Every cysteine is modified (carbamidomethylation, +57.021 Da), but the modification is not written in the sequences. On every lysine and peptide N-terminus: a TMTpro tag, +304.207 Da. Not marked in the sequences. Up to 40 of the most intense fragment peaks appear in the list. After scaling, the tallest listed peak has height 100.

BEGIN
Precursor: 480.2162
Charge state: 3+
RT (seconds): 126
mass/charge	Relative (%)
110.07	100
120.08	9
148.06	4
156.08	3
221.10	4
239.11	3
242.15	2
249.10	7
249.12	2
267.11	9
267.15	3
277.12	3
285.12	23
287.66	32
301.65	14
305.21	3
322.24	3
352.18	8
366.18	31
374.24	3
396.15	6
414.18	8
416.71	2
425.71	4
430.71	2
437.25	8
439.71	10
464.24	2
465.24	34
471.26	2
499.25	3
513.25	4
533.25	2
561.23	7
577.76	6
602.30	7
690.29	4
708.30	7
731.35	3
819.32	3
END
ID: CHEFFEHE [near certain]
Mods: only the fixed ones | Calculated monoisotopic mass: 1437.6308 Da | Precursor mass error: -2.8 ppm | Matched intensity: 78% | Bond coverage: 7 of 7 | Protein: Protein S100-B (S100B, P04271) | Protein's organism: Homo sapiens
Fragment matches:
* 110.07 = Imm-H
* 120.08 = Imm-F
* 148.06 = y1
* 249.12 = EF-28 internal
* 267.11 = y2-18
* 277.12 = EF internal
* 285.12 = y2
* 301.65 = b2^2+
* 305.21 = cleaved tag
* 366.18 = b3^2+
* 396.15 = y3-18
* 414.18 = HEF internal
* 430.71 = b4-18^2+
* 437.25 = a1
* 439.71 = b4^2+
* 465.24 = b1
* 513.25 = b5^2+
* 561.23 = y4
* 577.76 = b6^2+
* 602.30 = b2
* 690.29 = y5-18
* 708.30 = y5
* 731.35 = b3
* 819.32 = y6-18

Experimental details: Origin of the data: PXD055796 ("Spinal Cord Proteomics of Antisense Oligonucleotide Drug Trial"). Sample source (organism): Homo sapiens. Proteins were subjected to digestion with trypsin. The fragmentation method was HCD, and the measurements were made on Orbitrap Astral.